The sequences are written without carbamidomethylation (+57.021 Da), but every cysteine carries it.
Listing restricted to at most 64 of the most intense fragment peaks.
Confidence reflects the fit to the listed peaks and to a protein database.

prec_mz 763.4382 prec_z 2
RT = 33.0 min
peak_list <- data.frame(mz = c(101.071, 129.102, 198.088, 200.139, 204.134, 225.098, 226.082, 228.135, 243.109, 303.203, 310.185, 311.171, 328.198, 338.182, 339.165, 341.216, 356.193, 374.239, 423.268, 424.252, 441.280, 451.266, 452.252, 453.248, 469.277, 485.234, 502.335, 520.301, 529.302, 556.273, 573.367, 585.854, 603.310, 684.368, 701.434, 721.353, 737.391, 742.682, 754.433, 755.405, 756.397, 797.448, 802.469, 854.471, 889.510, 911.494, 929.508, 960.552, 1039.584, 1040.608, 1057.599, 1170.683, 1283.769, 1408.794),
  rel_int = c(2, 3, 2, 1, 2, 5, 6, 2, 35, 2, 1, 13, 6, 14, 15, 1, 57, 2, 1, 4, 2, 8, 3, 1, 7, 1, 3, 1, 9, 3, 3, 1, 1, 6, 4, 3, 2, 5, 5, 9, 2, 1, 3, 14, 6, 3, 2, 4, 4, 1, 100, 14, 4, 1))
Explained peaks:
  204.134 y2
  303.203 y3
  374.239 y4
  502.335 y5
  573.367 y6
  701.434 y8
  889.510 y10
  960.552 y11
  1057.599 y12
  529.302 y12^2
  1170.683 y13
  1283.769 y14
  243.109 b2
  356.193 b3
  469.277 b4
  129.102 y1-H2O
  1039.584 y12-H2O
  520.301 y12-H2O^2
  225.098 b2-H2O
  226.082 b2-NH3
  338.182 b3-H2O
  339.165 b3-NH3
  451.266 b4-H2O
  452.252 b4-NH3
  101.071 a1
  328.198 a3
  441.280 a4
  754.433 precursor-H2O^2
  200.139 internal AK
  228.135 internal NI
  341.216 internal NII
  485.234 internal PASTGA
Ranking: {"QNIIPASTGAAKAVGK": "high"}
Modified residues: none; Formula: C66H116N20O21; Calculated monoisotopic mass: 1524.8624 Da; Mass error: -0.4 ppm; Matched intensity: 81%; Cleavages seen: 11 of 15; Organism: Homo sapiens; Residues whose order the peaks leave open: Q1-N2, S7-T8, G9-A10, G15-K16

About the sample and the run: The material is from Homo sapiens. Fragmentation: HCD.